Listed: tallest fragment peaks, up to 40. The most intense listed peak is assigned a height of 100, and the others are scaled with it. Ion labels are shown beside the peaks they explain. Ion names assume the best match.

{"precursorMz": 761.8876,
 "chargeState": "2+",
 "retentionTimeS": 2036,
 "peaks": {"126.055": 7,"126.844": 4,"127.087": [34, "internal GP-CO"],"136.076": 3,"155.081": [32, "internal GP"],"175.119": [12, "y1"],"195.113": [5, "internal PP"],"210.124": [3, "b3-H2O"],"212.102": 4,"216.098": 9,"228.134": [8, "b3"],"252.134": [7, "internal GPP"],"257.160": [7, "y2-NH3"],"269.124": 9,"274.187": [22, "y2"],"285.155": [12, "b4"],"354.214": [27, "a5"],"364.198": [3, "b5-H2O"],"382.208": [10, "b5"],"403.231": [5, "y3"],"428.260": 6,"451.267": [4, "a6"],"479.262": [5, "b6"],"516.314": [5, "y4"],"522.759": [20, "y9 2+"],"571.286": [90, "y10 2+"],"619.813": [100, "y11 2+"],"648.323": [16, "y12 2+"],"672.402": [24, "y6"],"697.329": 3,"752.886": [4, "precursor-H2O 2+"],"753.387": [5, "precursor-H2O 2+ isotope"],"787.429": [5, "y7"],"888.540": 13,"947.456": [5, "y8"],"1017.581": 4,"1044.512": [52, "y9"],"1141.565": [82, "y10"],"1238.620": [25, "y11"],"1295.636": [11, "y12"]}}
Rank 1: GGIGPPPC[+57.0215]DGVLEVR, 0.99
Modifications: carbamidomethylation on C8
Molecular formula: C65H107N19O21S
Precursor error: -0.2 ppm
Matched intensity: 91%
Backbone bonds with an ion: 11 of 14
Precursor neutral mass: 1521.761 Da
Order taken from the database: G1-I3, G10-V11

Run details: The sample material stems from Mus musculus. Conditions of this sample: strain: B16F10; material: cells; genotype: stable expression of TurboID-MFN2; extract: streptavidin pull-down of biotinylated proteins. Enzyme: trypsin. The instrument was Q Exactive, and the fragmentation method was HCD.